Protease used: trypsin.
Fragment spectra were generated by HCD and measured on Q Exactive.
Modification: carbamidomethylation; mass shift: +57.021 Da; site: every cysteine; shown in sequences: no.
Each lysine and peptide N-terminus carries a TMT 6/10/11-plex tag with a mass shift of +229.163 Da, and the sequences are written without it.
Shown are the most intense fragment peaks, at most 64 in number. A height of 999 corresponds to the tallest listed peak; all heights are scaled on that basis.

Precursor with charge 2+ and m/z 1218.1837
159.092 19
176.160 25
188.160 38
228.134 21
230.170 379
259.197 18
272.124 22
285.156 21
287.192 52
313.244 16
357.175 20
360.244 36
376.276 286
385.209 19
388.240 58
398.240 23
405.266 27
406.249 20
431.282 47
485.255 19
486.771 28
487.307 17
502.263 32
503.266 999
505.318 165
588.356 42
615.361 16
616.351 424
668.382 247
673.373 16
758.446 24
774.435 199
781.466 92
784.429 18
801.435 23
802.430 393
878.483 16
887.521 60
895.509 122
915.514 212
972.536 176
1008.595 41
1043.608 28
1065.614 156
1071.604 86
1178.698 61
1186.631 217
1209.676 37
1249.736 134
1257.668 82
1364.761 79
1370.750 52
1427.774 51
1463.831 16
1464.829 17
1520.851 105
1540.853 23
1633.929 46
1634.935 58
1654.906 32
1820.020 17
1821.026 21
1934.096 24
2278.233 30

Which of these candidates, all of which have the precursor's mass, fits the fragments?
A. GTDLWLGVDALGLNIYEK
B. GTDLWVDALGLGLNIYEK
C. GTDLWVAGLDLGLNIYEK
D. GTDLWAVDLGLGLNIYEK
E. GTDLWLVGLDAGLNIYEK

(A)

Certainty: near certain, 99%
Peak annotations:
  159.092 W immonium
  228.134 internal LN
  230.170 cleaved tag
  259.197 a_1
  272.124 internal GVD
  285.156 internal GLN
  287.192 b_1
  357.175 internal DALG
  360.244 a_2
  376.276 y_1
  385.209 internal LGVD
  388.240 b_2
  398.240 internal LGLN
  485.255 b_3-H2O
  487.307 y_2-H2O
  503.266 b_3
  505.318 y_2
  588.356 a_4
  616.351 b_4
  668.382 y_3
  774.435 a_5
  781.466 y_4
  802.430 b_5
  878.483 y_5-NH3
  887.521 a_6
  895.509 y_5
  915.514 b_6
  972.536 b_7
  1008.595 y_6
  1043.608 a_8
  1065.614 y_7
  1071.604 b_8
  1178.698 y_8
  1186.631 b_9
  1209.676 precursor-NH3(2+)
  1249.736 y_9
  1257.668 b_10
  1364.761 y_10
  1370.750 b_11
  1427.774 b_12
  1463.831 y_11
  1464.829 y_11 iso1
  1520.851 y_12
  1540.853 b_13
  1633.929 y_13
  1634.935 y_13 iso1
  1654.906 b_14
  1820.020 y_14
  1821.026 y_14 iso1